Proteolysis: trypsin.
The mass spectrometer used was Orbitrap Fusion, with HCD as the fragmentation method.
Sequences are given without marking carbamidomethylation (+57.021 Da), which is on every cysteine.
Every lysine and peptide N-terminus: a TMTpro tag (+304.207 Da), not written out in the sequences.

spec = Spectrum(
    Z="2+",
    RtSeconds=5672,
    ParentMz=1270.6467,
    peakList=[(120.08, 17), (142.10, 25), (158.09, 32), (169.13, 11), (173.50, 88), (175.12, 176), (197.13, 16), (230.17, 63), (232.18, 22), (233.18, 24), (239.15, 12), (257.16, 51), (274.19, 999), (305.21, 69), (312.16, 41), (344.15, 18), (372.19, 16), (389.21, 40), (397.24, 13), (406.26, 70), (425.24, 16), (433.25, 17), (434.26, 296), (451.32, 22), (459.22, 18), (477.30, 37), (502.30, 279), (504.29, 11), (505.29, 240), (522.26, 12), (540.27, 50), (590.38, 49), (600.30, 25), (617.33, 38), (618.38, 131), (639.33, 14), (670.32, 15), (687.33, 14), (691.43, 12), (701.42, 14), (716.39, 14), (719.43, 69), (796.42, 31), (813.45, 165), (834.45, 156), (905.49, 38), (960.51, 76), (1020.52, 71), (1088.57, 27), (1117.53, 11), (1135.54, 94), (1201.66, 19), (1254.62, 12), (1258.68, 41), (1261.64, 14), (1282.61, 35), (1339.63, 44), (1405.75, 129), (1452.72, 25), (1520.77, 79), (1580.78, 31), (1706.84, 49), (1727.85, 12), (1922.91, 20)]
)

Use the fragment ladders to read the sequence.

Neutral mass 2539.279 Da (precursor m/z 1270.6467, 2+).

Series: y; read from: C-terminus; start: water plus a proton (19.018):
y1 175.12: +156.10 = R
y2 274.19: +99.07 = V
y3 389.21: +115.02 = D
y4 502.30: +113.09 = L/I
y5 617.33: +115.03 = D
y6 716.39: +99.06 = V
y7 813.45: +97.06 = P
y8 960.51: +147.06 = F
y9 1088.57: +128.06 = Q
y10 1201.66: +113.09 = L/I
y11 1258.68: +57.02 = G
y12 1405.75: +147.07 = F
y13 1520.77: +115.02 = D
y(n) 1706.84: +186.07 = possibly W, or A + D, or E + G
y(n) 1922.91: +216.07 = possibly D + T, or E + S
Between the last y ion and the whole peptide (MH+): 617.38 = a gap, not read here

Reading the b ions from the N-terminus, with a proton (1.007) as the start:
b1 434.26: +433.25 = E with the terminal +304.21
b2 505.29: +71.03 = A
b3 618.38: +113.09 = L/I
b4 719.43: +101.05 = T
b5 834.45: +115.02 = D
b6 905.49: +71.04 = A
b7 1020.52: +115.03 = D
b8 1135.54: +115.02 = D
b9 1282.61: +147.07 = F
b10 1339.63: +57.02 = G
b11 1452.72: +113.09 = L/I
b12 1580.78: +128.06 = Q
b13 1727.85: +147.07 = F

The peptide that matches is EALTDADDFGLQFPVDLDVR, with a calculated mass of 2539.277 Da. Telling L from I takes more than these masses.

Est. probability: 99%
Peak labels:
120.08,Imm-F
158.09,y_1-NH3
169.13,PV-CO internal
175.12,y_1
197.13,PV internal
257.16,y_2-NH3
274.19,y_2
305.21,intact tag
312.16,PVD internal
344.15,DLD internal
372.19,y_3-NH3
389.21,y_3
406.26,a_1
425.24,PVDL internal
434.26,b_1
459.22,FPVD internal
477.30,a_2
502.30,y_4
505.29,b_2
540.27,PVDLD internal
590.38,a_3
600.30,y_5-NH3
617.33,y_5
618.38,b_3
639.33,PVDLDV internal
691.43,a_4
701.42,b_4-H2O
716.39,y_6
719.43,b_4
796.42,y_7-NH3
813.45,y_7
834.45,b_5
905.49,b_6
960.51,y_8
1020.52,b_7
1088.57,y_9
1117.53,b_8-H2O
1135.54,b_8
1201.66,y_10
1254.62,a_9
1258.68,y_11
1261.64,precursor-H2O(2+)
1282.61,b_9
1339.63,b_10
1405.75,y_12
1452.72,b_11
1520.77,y_13
1580.78,b_12
1706.84,y_15
1727.85,b_13
1922.91,y_17